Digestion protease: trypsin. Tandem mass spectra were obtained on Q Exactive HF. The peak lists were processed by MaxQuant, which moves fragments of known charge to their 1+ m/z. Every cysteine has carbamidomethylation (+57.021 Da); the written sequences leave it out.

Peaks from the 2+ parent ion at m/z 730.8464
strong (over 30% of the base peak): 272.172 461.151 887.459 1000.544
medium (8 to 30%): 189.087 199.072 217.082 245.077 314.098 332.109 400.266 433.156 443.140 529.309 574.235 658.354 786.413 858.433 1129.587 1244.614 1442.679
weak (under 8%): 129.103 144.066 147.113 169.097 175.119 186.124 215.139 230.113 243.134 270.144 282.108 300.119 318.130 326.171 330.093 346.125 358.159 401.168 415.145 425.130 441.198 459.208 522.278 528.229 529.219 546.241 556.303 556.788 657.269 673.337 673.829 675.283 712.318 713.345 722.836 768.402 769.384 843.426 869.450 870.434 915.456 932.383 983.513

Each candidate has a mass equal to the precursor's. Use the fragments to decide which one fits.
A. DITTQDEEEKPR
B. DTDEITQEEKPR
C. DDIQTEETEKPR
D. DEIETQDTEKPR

The answer is B, DTDEITQEEKPR.

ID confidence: very strong
Marked peaks: y1 at 175.119, a2 at 189.087, b2-H2O at 199.072, int(IT) at 215.139, b2 at 217.082, int(TQ) at 230.113, int(EI) at 243.134, int(DE) at 245.077, y2 at 272.172, b3-H2O at 314.098, b3 at 332.109, int(TDE) at 346.125, int(DEI) at 358.159, y3 at 400.266, a4 at 433.156, b4-H2O at 443.140, int(TDEI) at 459.208, b4 at 461.151, y4 at 529.309, a5 at 546.241, y9-NH3^2+ at 556.788, b5 at 574.235, b6-H2O at 657.269, y5 at 658.354, y11^2+ at 673.337, b6 at 675.283, y6-H2O at 768.402, y6-NH3 at 769.384, y6 at 786.413, y7-H2O at 869.450, y7-NH3 at 870.434, y7 at 887.459, b8 at 932.383, y8-NH3 at 983.513, y8 at 1000.544, y9 at 1129.587, y10 at 1244.614